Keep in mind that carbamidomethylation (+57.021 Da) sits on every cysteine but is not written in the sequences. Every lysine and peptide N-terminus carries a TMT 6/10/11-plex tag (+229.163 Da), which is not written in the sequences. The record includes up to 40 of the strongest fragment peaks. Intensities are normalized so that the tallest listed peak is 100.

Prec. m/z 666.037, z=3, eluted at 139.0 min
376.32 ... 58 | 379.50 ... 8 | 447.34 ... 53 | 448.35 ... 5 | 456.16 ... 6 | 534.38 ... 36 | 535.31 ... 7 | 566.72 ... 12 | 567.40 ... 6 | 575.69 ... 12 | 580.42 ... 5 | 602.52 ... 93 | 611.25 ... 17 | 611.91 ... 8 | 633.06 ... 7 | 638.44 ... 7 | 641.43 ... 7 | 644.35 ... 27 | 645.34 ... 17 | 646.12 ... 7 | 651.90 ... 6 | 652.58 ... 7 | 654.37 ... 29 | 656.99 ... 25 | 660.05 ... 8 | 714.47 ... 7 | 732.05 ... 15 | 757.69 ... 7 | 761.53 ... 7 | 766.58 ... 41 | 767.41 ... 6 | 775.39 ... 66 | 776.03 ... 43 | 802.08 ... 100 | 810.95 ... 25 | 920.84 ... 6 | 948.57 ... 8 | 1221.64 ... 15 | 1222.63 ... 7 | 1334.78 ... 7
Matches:
  ELLESFDSALQSAK - 0.99
Molecular formula: C83[13C]8H148N18[15N]2O29
Monoisotopic mass: 1995.0930 Da
Matched intensity: 72%
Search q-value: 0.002
Observed mass: 1995.089 Da
Order taken from the database: E1-E4, S5-F6, D7-S8
Interpreted peaks: 376.32 y1, 447.34 y2, 448.35 y2 M+1, 534.38 y3, 535.31 y3 M+1, 566.72 b8-H2O++, 575.69 b8++, 602.52 b9-H2O++, 611.25 b9++, 633.06 y10-H2O++, 644.35 y4-H2O, 660.05 prec-H2O+++, 714.47 b4, 732.05 b11++, 766.58 b12-H2O++, 775.39 b12++ or y5, 802.08 b13-H2O++, 948.57 b6, 1221.64 b9, 1222.63 b9 M+1, 1334.78 b10

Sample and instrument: The biological material was derived from Homo sapiens. Enzyme: trypsin. Mass spectrometer: Orbitrap Fusion Lumos. Fragmentation method: CID. Fragment m/z values are accurate only to about 0.5.